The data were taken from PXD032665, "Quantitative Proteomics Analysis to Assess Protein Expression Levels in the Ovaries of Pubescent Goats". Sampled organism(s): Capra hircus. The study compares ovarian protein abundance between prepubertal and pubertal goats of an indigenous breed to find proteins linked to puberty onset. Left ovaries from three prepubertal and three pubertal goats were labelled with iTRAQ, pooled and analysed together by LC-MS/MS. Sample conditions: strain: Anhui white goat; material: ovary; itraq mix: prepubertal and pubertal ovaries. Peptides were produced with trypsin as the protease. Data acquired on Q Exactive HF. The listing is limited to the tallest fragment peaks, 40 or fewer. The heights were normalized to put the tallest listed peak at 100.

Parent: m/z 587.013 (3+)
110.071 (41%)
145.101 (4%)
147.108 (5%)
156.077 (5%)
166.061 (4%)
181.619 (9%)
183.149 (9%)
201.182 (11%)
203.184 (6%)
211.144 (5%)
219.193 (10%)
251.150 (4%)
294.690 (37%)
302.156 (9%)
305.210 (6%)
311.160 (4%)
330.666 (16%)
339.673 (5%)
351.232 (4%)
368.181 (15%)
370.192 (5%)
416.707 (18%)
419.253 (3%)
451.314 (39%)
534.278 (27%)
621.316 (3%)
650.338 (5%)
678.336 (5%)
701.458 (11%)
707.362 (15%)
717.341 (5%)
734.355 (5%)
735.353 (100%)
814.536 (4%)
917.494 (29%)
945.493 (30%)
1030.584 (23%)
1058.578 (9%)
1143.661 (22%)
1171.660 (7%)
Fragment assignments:
451.31: y1
294.69: y2++
701.46: y3
351.23: y3++
814.54: y4
534.28: b2
621.32: b3
678.34: b4
735.35: b5
945.49: b7
1058.58: b8
1171.66: b9
717.34: b5-H2O
650.34: a4
707.36: a5
917.49: a7
1030.58: a8
1143.66: a9
183.15: internal PL-CO
211.14: internal PL
251.15: internal IH
110.07: Imm-H
305.21: tag ion
Leading candidate: [iTRAQ8plex]-GD[Carbamidomethyl]SGGPLIIHK[iTRAQ8plex]
Match confidence: 55%
Neutral mass: 1758.017 Da